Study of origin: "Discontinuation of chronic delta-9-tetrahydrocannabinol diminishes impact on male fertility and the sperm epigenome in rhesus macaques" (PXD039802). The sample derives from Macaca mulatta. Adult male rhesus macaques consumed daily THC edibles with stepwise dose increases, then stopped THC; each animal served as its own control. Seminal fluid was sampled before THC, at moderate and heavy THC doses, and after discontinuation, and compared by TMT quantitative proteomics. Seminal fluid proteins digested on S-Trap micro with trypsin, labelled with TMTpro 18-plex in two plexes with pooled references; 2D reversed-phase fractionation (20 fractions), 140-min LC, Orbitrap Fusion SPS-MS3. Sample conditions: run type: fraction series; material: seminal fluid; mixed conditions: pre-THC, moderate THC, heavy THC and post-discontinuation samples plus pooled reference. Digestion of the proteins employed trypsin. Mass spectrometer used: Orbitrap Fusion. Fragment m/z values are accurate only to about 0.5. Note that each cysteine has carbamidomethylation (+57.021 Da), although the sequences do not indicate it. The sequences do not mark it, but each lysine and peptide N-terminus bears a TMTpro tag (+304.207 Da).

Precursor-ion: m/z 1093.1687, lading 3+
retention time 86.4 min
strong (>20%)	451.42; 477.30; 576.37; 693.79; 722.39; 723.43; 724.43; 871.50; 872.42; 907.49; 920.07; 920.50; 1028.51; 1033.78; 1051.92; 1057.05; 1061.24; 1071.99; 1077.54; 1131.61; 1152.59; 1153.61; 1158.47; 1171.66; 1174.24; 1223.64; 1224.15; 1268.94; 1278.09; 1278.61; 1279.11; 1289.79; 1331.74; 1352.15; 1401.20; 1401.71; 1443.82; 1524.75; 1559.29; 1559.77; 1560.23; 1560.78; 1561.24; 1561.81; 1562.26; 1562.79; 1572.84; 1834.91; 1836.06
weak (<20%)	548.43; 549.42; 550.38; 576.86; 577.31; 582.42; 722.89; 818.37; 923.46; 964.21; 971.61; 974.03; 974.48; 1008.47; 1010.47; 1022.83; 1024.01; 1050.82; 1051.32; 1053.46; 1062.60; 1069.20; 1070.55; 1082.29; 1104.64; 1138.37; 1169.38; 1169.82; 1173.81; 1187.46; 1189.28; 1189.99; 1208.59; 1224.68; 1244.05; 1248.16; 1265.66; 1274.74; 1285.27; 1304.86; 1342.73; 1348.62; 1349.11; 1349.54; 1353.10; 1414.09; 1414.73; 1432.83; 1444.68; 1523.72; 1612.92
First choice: GDVFPSYTCTCLEGYAGSHCEMK
Match confidence: 99%
Mods: only the fixed ones; Chemical formula: C128[13C]14H215N31[15N]4O45S4; Monoisotopic mass: 3276.4845 Da; Bond coverage: 16 of 22; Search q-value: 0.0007; Protein: Lactadherin isoform a (MFGE8, G7MYS0); Protein's organism: Macaca mulatta; Measured neutral mass: 3276.484 Da
Fragment annotation:
mz,ion
451.42,y1
477.30,b2
548.43,y6 2+ or a3
576.37,b3
576.86,y7 2+
582.42,y2
722.39,y10 2+
723.43,b4
724.43,b4 isotope
871.50,y4
872.42,y4 isotope
907.49,b6
923.46,y13 2+
974.03,y14 2+
1008.47,y5
1070.55,b7
1077.54,y6-H2O
1104.64,y16 2+
1152.59,y7
1153.61,y7 isotope
1171.66,b8
1223.64,y8
1278.09,y19 2+
1331.74,b9
1348.62,b21 2+
1401.20,y21 2+
1414.09,b22 2+
1432.83,b10
1443.82,y10
1444.68,y10 isotope
1572.84,y11
1834.91,b13
1836.06,b13 isotope